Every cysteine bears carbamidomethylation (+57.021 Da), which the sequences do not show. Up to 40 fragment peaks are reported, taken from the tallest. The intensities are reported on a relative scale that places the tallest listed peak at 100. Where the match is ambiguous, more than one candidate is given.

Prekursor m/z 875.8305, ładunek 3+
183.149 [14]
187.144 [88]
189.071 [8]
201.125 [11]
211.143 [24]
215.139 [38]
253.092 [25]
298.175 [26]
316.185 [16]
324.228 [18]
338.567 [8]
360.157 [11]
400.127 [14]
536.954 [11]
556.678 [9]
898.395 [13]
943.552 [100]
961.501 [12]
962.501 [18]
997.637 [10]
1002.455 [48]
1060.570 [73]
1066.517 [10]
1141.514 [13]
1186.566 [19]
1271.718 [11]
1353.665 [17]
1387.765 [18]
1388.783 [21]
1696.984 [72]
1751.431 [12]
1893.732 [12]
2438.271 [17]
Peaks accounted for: 183.149 -> int. PI-28, 187.144 -> a2, 211.143 -> int. PI, 215.139 -> b2, 298.175 -> b3-18, 316.185 -> b3, 360.157 -> int. PFD, 943.552 -> y8, 1387.765 -> y12, 1696.984 -> y15
Ranked matches:
1. TITVGETLNPIVETTIPFDLVKPK (tentative, 60%)
Measured neutral mass: 2624.470 Da

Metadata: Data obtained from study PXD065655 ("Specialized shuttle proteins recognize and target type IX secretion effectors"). Sampled organism(s): Flavobacterium johnsoniae. Sample details: strain: CJ1827 (streptomycin-resistant derivative of ATCC 17061); material: cell lysate; medium: Casitone Yeast Extract (CYE); extract: anti-GFP co-immunoprecipitation after DSSO cross-linking. The digest was prepared with trypsin. Analysis was carried out on Q Exactive Plus. Multiply charged fragments may be listed at their singly charged m/z, since the data were charge-deconvoluted.